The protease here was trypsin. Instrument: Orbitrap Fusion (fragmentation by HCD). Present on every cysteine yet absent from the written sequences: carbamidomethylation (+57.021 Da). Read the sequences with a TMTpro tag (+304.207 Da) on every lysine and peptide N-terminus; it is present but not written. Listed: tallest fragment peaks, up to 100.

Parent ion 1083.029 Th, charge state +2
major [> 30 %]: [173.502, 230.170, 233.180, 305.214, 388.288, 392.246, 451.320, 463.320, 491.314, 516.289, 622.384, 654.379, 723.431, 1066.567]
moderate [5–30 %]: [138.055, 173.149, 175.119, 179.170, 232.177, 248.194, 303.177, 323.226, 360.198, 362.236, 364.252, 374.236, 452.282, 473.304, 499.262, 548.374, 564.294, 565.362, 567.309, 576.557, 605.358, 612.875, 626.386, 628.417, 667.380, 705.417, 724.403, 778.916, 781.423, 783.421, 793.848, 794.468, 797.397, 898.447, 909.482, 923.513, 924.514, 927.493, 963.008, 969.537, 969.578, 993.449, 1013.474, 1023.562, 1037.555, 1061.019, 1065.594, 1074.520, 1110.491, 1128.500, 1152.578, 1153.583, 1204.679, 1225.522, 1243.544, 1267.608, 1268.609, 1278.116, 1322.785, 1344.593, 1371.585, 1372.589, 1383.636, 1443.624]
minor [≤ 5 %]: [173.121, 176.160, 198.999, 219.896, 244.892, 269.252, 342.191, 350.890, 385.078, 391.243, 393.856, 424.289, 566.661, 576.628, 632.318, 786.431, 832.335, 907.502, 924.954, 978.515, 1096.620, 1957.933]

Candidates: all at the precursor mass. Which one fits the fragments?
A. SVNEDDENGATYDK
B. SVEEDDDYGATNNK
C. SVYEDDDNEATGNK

Answer C: SVYEDDDNEATGNK. b and y ion matches: 4 for A, 4 for B and 17 for C.

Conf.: very strong, 99%
Marked peaks:
451.32,y1
565.36,y2
622.38,y3
723.43,y4
794.47,y5
923.51,y6
1037.56,y7
1152.58,y8
1267.61,y9
392.25,b1
491.31,b2
654.38,b3
783.42,b4
898.45,b5
1013.47,b6
1128.50,b7
1371.59,b9
605.36,y3-NH3
705.42,y4-H2O
473.30,b2-H2O
1110.49,b7-H2O
1225.52,b8-NH3
364.25,a1
463.32,a2
626.39,a3
1074.52,prec-NH3²⁺
305.21,tag ion
1153.58,y8 13C
1268.61,y9 13C
1372.59,b9 13C